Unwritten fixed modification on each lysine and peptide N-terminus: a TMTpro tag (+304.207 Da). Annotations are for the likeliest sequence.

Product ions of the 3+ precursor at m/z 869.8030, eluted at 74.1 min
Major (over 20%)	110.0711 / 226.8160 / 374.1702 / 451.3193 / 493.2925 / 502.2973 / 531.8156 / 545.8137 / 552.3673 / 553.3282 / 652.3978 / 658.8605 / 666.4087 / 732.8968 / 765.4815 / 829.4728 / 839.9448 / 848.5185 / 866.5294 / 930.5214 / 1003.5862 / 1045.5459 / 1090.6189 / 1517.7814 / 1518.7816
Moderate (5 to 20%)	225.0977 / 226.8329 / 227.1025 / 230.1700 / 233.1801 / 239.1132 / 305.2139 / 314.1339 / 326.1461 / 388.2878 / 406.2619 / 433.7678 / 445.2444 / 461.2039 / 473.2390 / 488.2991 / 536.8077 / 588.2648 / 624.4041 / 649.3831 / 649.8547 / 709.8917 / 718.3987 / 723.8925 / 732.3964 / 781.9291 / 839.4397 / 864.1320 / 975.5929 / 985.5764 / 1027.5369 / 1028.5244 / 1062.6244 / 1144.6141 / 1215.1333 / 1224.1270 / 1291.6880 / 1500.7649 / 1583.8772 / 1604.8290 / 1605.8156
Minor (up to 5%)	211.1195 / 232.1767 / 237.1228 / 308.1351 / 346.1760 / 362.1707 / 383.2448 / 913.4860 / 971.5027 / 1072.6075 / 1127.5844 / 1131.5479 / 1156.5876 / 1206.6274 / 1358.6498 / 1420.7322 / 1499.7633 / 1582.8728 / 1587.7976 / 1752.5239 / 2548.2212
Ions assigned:
mz,ion
451.32,y_1 +K
552.37,y_2 +T
666.41,y_3 +N
829.47,y_4 +Y
930.52,y_5 +T
1045.55,y_6 +D
1144.61,y_7 +V
1291.69,y_8 +F
1420.73,y_9 +E
1517.78,y_10 +P
406.26,b_1 +T
553.33,b_2 +F
652.40,b_3 +V
765.48,b_4 +L
866.53,b_5 +T
1003.59,b_6 +H
502.30,b_6^2
1090.62,b_7 +S
545.81,b_7^2
658.86,b_9^2 +PE
732.40,b_10^2 +F
781.93,b_11^2 +V
839.44,b_12^2 +D
971.50,b_14^2 +TY
1028.52,b_15^2 +N
649.38,y_3-17
913.49,y_5-17
1027.54,y_6-18
1127.58,y_7-17
1499.76,y_10-18
1500.76,y_10-17
1587.80,y_11-17
848.52,b_5-18
985.58,b_6-18
493.29,b_6-18^2
1072.61,b_7-18
536.81,b_7-18^2
649.85,b_9-18^2
624.40,a_3
975.59,a_6
1062.62,a_7
864.13,prec-17^3
211.12,internal TH-28
225.10,internal HS
227.10,internal PE
239.11,internal TH
308.14,internal THS-18
314.13,internal SPE
326.15,internal THS
362.17,internal FVD
374.17,internal PEF
461.20,internal SPEF
473.24,internal PEFV
588.26,internal PEFVD
110.07,imm H
305.21,intact tag
732.90,b_10^2 M+1
839.94,b_12^2 M+1
1518.78,y_10 M+1
Ranked matches:
#1 TFVLTHSPEFVDTYNTK (confidence 99%)
Formula: C108[13C]14H185N23[15N]4O35; Calculated mass: 2606.3877 Da; Cleavages seen: 16 of 16; Protein match: Serine aminopeptidase S33 domain-containing protein (Bd0878, Q6MPH6); Residues: 439-455; Protein's organism: Bdellovibrio bacteriovorus; Observed mass: 2606.387 Da; Residues the ladder does not order: none

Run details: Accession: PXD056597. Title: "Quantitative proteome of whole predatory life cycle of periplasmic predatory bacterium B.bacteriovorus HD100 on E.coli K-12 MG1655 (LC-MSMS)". This sample is of Bdellovibrio bacteriovorus HD100 origin. Sample details: strain: HD100 and K-12 MG1655; material: cell pellet; genotype: wild type; medium: Ca/HEPES buffer. Proteolysis was carried out with trypsin. Mass spectrometer used: Orbitrap Fusion Lumos.